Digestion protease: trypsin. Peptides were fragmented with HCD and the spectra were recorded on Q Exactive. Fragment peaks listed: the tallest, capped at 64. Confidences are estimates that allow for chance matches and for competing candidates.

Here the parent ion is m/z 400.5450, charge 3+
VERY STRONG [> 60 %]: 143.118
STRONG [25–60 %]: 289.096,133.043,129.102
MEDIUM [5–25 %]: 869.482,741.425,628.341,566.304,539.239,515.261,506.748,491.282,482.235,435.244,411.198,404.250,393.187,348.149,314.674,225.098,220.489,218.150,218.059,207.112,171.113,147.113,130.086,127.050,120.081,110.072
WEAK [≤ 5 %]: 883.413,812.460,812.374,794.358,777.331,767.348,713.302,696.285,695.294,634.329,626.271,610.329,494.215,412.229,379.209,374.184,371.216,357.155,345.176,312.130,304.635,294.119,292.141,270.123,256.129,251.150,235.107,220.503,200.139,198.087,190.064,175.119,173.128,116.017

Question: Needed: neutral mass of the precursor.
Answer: By the relation M = (m/z − 1.00728) × 3, M is 1198.613 Da.

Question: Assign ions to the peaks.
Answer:
147.113	y1 +K
218.150	y2 +A
404.250	y4 +SV
491.282	y5 +S
628.341	y6 +H
314.674	y6(2+)
741.425	y7 +I
371.216	y7(2+)
812.460	y8 +A
869.482	y9 +G
435.244	y9(2+)
515.261	y10(2+) +C(+57.02)
171.113	b2 +GL
883.413	b9
129.102	y1-18
130.086	y1-17
200.139	y2-18
610.329	y6-18
506.748	y10-17(2+)
143.118	a2
190.064	int(C(+57.02)G-28)
218.059	int(C(+57.02)G)
225.098	int(HS)
251.150	int(IH)
289.096	int(C(+57.02)GA)
294.119	int(HSS-18)
312.130	int(HSS)
345.176	int(SSVA)
379.209	int(GAIH)
411.198	int(HSSV)
110.072	H immonium
133.043	C(cam) immonium

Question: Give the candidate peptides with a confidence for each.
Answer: GLC(+57.02)GAIHSSVAK
Confidence in the match: 0.99

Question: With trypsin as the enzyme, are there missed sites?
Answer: None present.

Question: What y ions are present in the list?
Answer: y1, y2, y4, y5, y6, y7, y8, y9 and y10.

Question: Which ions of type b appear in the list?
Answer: b2 and b9.

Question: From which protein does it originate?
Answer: ATP synthase F(1) complex subunit gamma, mitochondrial (Atp5f1c, Q91VR2), residues 101 to 112.